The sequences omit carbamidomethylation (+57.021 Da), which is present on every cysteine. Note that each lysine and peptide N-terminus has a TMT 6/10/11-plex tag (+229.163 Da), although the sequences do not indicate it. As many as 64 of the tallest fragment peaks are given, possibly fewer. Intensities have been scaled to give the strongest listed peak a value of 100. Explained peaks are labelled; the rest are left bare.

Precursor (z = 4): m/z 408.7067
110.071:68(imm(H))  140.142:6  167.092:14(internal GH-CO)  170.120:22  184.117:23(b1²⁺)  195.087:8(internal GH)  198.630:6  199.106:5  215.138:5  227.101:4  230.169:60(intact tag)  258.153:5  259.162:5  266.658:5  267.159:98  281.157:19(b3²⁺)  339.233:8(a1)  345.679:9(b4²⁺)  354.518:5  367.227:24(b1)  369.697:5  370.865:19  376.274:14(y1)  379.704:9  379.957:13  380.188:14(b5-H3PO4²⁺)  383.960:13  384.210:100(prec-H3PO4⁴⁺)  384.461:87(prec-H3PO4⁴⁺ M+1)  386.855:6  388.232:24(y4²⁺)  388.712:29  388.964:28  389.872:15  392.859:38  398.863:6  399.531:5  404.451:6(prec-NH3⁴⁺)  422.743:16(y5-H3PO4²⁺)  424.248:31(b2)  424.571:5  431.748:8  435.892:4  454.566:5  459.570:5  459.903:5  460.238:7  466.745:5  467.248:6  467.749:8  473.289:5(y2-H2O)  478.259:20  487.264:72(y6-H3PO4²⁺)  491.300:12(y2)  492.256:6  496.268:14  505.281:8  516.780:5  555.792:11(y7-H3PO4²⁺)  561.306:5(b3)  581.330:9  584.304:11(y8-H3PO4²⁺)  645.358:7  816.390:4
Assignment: HGHES[Phospho]QRDK - 0.99
Theoretical neutral mass: 1630.7983 Da; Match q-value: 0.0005; Organism: Danio rerio; Precursor neutral mass: 1630.798 Da; Order taken from the database: Q6-R7

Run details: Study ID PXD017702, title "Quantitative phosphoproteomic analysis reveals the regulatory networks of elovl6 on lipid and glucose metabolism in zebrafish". The sample was obtained from Danio rerio. The sample: material: liver; extract: IMAC phosphopeptide enrichment; tmt mix: wild type and elovl6 knockout livers. Peptides were produced with trypsin as the protease. The measurements used Q Exactive Plus as the mass spectrometer and HCD for fragmentation.